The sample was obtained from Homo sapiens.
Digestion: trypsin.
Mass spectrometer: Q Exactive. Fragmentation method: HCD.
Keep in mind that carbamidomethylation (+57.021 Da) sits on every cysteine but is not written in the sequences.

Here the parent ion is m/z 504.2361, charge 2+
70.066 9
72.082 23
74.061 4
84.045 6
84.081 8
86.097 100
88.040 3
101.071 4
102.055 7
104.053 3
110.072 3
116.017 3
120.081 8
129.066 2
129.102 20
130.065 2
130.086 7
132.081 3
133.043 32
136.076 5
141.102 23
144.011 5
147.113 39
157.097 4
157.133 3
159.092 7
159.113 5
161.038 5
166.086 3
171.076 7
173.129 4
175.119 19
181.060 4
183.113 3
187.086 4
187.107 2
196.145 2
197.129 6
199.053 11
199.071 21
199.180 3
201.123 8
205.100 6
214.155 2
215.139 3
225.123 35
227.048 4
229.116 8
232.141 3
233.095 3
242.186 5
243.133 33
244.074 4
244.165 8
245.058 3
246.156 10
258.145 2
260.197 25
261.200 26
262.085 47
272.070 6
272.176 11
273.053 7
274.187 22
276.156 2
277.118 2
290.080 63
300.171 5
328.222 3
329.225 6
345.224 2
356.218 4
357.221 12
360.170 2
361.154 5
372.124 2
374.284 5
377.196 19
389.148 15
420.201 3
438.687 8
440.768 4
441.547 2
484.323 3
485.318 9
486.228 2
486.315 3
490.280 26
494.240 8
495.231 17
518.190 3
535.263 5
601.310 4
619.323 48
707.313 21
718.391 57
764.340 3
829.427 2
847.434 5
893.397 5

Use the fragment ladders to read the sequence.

The precursor has m/z 504.2361 and charge 2+, which gives a neutral mass of 1006.458 Da.

y ladder, starting at 19.018 for water plus a proton, read from the C-terminus:
y1 175.119: +156.101 = R
y2 246.156: +71.037 = A
y3 377.196: +131.040 = M
y4 490.280: +113.084 = L/I
y5 619.323: +129.043 = E
y6 718.391: +99.068 = V
y7 847.434: +129.043 = E
Final y -> MH+: 160.03 = C(+57.02)

In the b series, reading runs from the N-terminus and begins at a proton (1.007):
b2 290.080: +289.073 = maybe C(+57.02) + E; order not shown
b3 389.148: +99.068 = V
b4 518.190: +129.042 = E

The assignment is CEVELMAR, and calculation gives its mass as 1006.458 Da. These steps cannot tell L from I.

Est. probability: 0.99
What each peak is:
72.082 imm(V)
84.045 imm(E-18)
86.097 imm(L/I)
102.055 imm(E)
104.053 imm(M)
133.043 a1
175.119 y1
201.123 int(EV-28)
215.139 int(EL-28)
225.123 int(EL-18)
229.116 int(EV)
243.133 int(EL)
246.156 y2
262.085 a2
272.070 b2-18
290.080 b2
360.170 y3-17
361.154 a3
377.196 y3
389.148 b3
490.280 y4
495.231 precursor-18^2
518.190 b4
601.310 y5-18
619.323 y5
718.391 y6
829.427 y7-18
847.434 y7